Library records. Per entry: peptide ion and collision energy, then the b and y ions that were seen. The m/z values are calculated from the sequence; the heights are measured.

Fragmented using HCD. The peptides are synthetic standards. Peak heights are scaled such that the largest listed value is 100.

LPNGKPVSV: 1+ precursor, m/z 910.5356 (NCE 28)
1) 211.144;7% = b2
2) 325.187;8% = b3
3) 382.208;8% = b4
4) 401.239;10% = y4
5) 510.303;100% = b5
6) 529.334;4% = y5
7) 586.356;6% = y6
8) 706.425;19% = b7
9) 793.457;11% = b8
10) 797.452;9% = y8

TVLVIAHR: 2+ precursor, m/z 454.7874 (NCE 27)
1) 175.119;7% = y1
2) 201.123;63% = b2
3) 248.653;4% = y4^2+
4) 298.187;4% = y5^2+
5) 312.178;6% = y2
6) 314.207;32% = b3
7) 354.729;35% = y6^2+
8) 383.215;23% = y3
9) 404.264;4% = y7^2+
10) 413.276;9% = b4
11) 496.299;65% = y4
12) 595.367;54% = y5
13) 708.452;100% = y6
14) 807.520;1% = y7

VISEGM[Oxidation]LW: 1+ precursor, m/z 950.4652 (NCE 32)
1) 205.097;19% = y1
2) 213.160;43% = b2
3) 300.192;13% = b3
4) 318.181;100% = y2
5) 465.217;28% = y3
6) 486.256;38% = b5
7) 522.238;19% = y4
8) 633.291;94% = b6
9) 738.313;23% = y6
10) 746.375;18% = b7

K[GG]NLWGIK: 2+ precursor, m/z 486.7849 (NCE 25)
1) 147.113;95% = y1
2) 260.197;17% = y2
3) 317.218;100% = y3
4) 357.188;26% = b2
5) 470.272;48% = b3
6) 503.298;93% = y4
7) 616.382;96% = y5
8) 656.351;40% = b4
9) 713.373;27% = b5
10) 730.425;64% = y6
11) 826.457;74% = b6